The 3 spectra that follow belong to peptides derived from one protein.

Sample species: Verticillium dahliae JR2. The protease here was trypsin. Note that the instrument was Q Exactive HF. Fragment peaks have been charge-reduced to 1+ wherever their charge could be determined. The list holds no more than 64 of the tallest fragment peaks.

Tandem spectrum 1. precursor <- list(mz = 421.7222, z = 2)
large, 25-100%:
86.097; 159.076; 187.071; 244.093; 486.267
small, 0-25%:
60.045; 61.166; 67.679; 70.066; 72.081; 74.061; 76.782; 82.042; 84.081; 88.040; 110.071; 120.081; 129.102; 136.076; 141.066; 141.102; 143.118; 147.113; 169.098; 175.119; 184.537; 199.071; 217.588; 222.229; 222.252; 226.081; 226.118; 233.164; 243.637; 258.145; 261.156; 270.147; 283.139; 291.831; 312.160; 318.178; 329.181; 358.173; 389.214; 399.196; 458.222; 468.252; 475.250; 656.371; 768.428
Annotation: [(147.113, "y1+"), (261.156, "y3+"), (318.178, "y4+"), (389.214, "y5+"), (486.267, "y6+"), (243.637, "y6++"), (656.371, "y8+"), (187.071, "b2+"), (244.093, "b3+"), (129.102, "y1-H2O+"), (226.081, "b3-H2O+"), (88.040, "a1+"), (159.076, "a2+"), (141.102, "PA-CO internal"), (169.098, "PA internal"), (226.118, "PAG internal"), (283.139, "PAGG internal"), (70.066, "imm P"), (84.081, "imm K-NH3"), (86.097, "imm L/I")]
Best candidate: DAGLPAGGGK [99%]

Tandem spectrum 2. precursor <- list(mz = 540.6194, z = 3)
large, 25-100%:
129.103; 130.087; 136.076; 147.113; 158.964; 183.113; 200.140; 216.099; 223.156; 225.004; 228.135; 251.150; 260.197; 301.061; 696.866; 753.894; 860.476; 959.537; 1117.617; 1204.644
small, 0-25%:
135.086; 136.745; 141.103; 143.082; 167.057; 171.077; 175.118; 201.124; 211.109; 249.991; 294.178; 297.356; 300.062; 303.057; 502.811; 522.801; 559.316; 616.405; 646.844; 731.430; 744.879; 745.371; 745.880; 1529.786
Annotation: [(147.113, "y1+"), (260.197, "y2+"), (616.405, "y5+"), (731.430, "y6+"), (860.476, "y7+"), (959.537, "y8+"), (1117.617, "y10+"), (559.316, "y10++"), (1204.644, "y11+"), (696.866, "y13++"), (753.894, "y14++"), (228.135, "b2+"), (129.103, "y1-H2O+"), (130.087, "y1-NH3+"), (744.879, "y14-H2O++"), (745.371, "y14-NH3++"), (211.109, "b2-NH3+"), (200.140, "a2+"), (183.113, "TV-H2O internal"), (201.124, "TV internal"), (216.099, "NT internal")]
Best candidate: INTSSGTVEDKDILK [99%]

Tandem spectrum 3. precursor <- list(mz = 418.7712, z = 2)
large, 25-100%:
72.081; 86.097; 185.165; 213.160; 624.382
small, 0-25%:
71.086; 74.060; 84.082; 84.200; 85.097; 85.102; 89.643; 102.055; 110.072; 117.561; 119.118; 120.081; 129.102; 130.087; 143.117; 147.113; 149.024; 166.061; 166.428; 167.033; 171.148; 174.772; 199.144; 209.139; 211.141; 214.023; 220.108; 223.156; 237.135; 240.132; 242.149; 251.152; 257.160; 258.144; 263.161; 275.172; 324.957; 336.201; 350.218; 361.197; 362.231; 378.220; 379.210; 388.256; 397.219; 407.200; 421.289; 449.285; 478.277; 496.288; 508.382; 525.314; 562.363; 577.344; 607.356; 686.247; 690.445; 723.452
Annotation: [(147.113, "y1+"), (275.172, "y2+"), (388.256, "y3+"), (525.314, "y4+"), (263.161, "y4++"), (624.382, "y5+"), (723.452, "y6+"), (362.231, "y6++"), (213.160, "b2+"), (449.285, "b4+"), (129.102, "y1-H2O+"), (130.087, "y1-NH3+"), (257.160, "y2-H2O+"), (258.144, "y2-NH3+"), (607.356, "y5-NH3+"), (185.165, "a2+"), (171.148, "VV-CO internal"), (199.144, "VV internal"), (209.139, "VH-CO internal"), (223.156, "HL-CO internal"), (237.135, "VH internal"), (242.149, "LQ internal"), (251.152, "HL internal"), (336.201, "VVH internal"), (350.218, "VHL internal"), (379.210, "HLQ internal"), (478.277, "VHLQ internal"), (72.081, "imm V"), (84.082, "imm K-NH3"), (86.097, "imm L/I"), (110.072, "imm H")]
Best candidate: LVVHLQK [99%]

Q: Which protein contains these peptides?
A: DUF6699 domain-containing protein (BJF96_g31, A0A2J8EHD7).

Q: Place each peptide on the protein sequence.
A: INTSSGTVEDKDILK (61-75), LVVHLQK (144-150), DAGLPAGGGK (151-160).

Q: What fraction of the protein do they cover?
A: 32/169 residues (19%).